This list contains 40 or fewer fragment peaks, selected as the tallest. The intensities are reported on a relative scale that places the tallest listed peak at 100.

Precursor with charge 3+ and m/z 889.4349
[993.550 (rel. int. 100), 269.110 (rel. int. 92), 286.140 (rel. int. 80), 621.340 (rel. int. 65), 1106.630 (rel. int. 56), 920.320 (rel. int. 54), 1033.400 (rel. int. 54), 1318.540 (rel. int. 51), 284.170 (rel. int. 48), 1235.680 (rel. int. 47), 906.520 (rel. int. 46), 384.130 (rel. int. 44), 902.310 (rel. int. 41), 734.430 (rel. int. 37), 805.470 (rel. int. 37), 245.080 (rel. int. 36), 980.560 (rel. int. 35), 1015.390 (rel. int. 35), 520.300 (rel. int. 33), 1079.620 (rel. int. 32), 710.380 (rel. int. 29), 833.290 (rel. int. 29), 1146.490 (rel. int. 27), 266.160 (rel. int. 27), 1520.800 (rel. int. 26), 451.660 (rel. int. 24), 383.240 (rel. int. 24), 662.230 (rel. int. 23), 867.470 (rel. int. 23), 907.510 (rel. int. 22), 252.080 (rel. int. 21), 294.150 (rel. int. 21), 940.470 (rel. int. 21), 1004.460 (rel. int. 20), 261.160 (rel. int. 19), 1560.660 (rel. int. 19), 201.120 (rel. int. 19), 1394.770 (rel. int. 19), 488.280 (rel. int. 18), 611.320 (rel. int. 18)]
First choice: MHDYDGNSLLDGLELSTAITHVHK
Probability correct: 99%
PTMs: none
Calculated monoisotopic mass: 2665.2806 Da
Precursor mass error: +0.8 ppm
Intensity explained: 77%
Backbone bonds with an ion: 18 of 23
Protein: Multiple coagulation factor deficiency protein 2 homolog (Mcfd2, Q8K5B3)
Position in protein: 78-101
Taxon: Rattus norvegicus
Order taken from the database: M1-H2, Y4-D5, G6-N7, D11-G12, H23-K24
Fragment annotation: y2+ at 284.170 | y3+ at 383.240 | y4+ at 520.300 | y5+ at 621.340 | y6+ at 734.430 | y7+ at 805.470 | y8+ at 906.520 | y9+ at 993.550 | y10+ at 1106.630 | y11+ at 1235.680 | y14+ at 1520.800 | b2+ at 269.110 | b3+ at 384.130 | b5+ at 662.230 | b7+ at 833.290 | b8+ at 920.320 | b9+ at 1033.400 | b10+ at 1146.490 | b12+ at 1318.540 | b14+ at 1560.660 | y2-H2O+ at 266.160 | y9-H2O++ at 488.280 | b8-H2O+ at 902.310 | b8-H2O++ at 451.660 | b9-H2O+ at 1015.390 | internal LDG at 286.140

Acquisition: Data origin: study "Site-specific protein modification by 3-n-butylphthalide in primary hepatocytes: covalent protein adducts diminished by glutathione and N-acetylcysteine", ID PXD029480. Sample: Rattus norvegicus. Proteins were digested with trypsin. Acquisition instrument: Q Exactive HF-X.